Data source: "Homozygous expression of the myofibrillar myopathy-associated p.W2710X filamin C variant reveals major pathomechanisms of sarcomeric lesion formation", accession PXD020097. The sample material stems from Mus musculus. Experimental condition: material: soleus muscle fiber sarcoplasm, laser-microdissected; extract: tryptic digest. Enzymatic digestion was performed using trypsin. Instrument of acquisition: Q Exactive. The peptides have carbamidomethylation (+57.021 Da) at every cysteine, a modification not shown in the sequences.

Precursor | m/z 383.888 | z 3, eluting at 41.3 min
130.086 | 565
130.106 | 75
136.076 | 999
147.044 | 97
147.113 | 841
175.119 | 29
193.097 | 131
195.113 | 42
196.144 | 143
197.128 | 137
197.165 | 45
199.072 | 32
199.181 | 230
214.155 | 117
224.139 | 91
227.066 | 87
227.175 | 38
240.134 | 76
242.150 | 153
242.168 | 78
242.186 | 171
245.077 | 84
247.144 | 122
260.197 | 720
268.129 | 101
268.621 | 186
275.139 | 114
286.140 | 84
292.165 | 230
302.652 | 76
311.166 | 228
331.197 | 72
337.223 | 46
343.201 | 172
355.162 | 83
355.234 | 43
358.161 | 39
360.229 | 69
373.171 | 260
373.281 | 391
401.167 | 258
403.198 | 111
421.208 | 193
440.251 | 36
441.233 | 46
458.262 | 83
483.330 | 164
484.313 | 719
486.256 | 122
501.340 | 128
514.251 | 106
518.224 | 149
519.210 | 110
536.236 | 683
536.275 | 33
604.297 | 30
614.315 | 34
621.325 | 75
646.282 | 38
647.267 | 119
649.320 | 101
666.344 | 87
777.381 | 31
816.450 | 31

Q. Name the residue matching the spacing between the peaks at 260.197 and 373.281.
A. The separation is 113.084, consistent with leucine or isoleucine (L/I) at residue mass 113.084.

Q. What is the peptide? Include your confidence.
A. YKEDLQILK
Posterior probability: 0.99

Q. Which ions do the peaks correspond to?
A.
m/z 130.09: y1-17
m/z 136.08: Imm-Y
m/z 147.11: y1
m/z 199.18: int. IL-28
m/z 214.16: int. LQ-28
m/z 227.07: int. ED-18
m/z 227.18: int. IL
m/z 242.15: int. LQ
m/z 242.19: y2-18
m/z 245.08: int. ED
m/z 260.20: y2
m/z 268.62: b4^2
m/z 275.14: b2-17
m/z 292.17: b2
m/z 355.16: int. KED-18
m/z 355.23: int. LQI
m/z 358.16: int. EDL
m/z 373.17: int. KED
m/z 373.28: y3
m/z 403.20: b3-18
m/z 421.21: b3
m/z 483.33: y4-18
m/z 484.31: y4-17
m/z 486.26: int. KEDL
m/z 501.34: y4
m/z 518.22: b4-18
m/z 519.21: b4-17
m/z 536.24: b4
m/z 621.33: a5
m/z 649.32: b5
m/z 777.38: b6

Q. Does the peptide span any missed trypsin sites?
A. 1 in total, after K2.